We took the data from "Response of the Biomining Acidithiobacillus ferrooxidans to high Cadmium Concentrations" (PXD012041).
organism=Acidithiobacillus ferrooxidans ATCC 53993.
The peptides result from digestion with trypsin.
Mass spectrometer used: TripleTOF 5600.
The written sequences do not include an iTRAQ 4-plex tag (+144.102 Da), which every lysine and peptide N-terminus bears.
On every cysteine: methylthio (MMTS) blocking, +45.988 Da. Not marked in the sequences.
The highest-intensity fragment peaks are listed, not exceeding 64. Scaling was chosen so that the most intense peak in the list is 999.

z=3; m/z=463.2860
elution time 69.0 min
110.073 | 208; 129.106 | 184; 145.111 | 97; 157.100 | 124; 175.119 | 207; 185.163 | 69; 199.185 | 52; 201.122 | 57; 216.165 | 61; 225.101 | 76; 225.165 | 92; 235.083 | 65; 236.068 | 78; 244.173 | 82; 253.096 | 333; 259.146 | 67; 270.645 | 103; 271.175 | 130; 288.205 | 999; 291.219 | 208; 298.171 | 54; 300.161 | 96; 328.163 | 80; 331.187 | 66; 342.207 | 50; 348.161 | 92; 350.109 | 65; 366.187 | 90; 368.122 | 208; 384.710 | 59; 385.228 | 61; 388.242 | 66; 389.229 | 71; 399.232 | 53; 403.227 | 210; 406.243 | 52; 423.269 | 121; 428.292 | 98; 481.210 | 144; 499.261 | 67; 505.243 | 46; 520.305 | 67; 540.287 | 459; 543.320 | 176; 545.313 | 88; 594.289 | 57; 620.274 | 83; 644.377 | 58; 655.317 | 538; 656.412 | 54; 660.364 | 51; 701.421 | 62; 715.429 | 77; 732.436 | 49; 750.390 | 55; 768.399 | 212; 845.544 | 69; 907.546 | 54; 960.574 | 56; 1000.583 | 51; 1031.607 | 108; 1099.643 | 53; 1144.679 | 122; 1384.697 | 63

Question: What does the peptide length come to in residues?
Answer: Residue count: 10.

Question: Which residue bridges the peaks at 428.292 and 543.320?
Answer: A residue mass of 115.027, that of aspartate (D), matches the observed gap of 115.028.

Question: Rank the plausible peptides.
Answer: VLADIAVRDK [0.99]

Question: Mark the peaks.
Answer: 145.111 = tag ion, 244.173 = b1, 291.219 = y1, 406.243 = y2, 423.269 = y6++, 428.292 = b3, 543.320 = b4, 545.313 = y3-NH3, 644.377 = y4-NH3, 656.412 = b5, 715.429 = y5-NH3, 732.436 = y5, 845.544 = y6, 960.574 = y7, 1031.607 = y8, 1144.679 = y9